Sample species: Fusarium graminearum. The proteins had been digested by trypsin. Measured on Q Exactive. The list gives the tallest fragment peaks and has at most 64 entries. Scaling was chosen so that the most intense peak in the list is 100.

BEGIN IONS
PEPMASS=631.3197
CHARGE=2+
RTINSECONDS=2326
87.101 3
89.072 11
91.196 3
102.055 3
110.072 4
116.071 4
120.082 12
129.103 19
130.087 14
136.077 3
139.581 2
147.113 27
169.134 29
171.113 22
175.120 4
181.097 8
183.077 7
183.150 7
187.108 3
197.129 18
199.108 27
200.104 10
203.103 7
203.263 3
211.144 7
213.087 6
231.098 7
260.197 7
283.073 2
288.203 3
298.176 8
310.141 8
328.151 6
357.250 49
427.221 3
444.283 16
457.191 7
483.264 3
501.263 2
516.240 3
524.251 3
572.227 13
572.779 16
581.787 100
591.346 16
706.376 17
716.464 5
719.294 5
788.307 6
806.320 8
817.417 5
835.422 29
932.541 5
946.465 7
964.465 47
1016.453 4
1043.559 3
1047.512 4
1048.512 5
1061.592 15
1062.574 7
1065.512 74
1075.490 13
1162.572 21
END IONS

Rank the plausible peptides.
VPTEEDFSPLK, secure, 99%

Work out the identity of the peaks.
102.055  immonium E
120.082  immonium F
129.103  y1-H2O
130.087  y1-NH3
147.113  y1
169.134  a2
171.113  internal PT-CO
181.097  internal PT-H2O
183.150  internal PL-CO
197.129  b2
199.108  internal PT
203.103  internal TE-CO
211.144  internal PL
213.087  internal TE-H2O
231.098  internal TE
260.197  y2
298.176  b3
310.141  internal PTE-H2O
328.151  internal PTE
357.250  y3
427.221  b4
444.283  y4
457.191  internal PTEE
524.251  y9-H2O^2+
572.779  y10-H2O^2+
581.787  y10^2+
591.346  y5
706.376  y6
719.294  internal PTEEDF
817.417  y7-H2O
835.422  y7
964.465  y8
1065.512  y9
1162.572  y10

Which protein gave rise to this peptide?
LCCL domain-containing protein (FUG_LOCUS421389, A0A4E9E3X9, Gibberella zeae), residues 691 to 701.

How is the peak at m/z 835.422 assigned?
Ion: y7. m/z: 835.422. Corresponds to the last 7 residues (EDFSPLK), charge 1+.

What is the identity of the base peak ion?
At m/z 581.787 the ion is y10^2+, which denotes the last 10 residues (PTEEDFSPLK), charge 2+.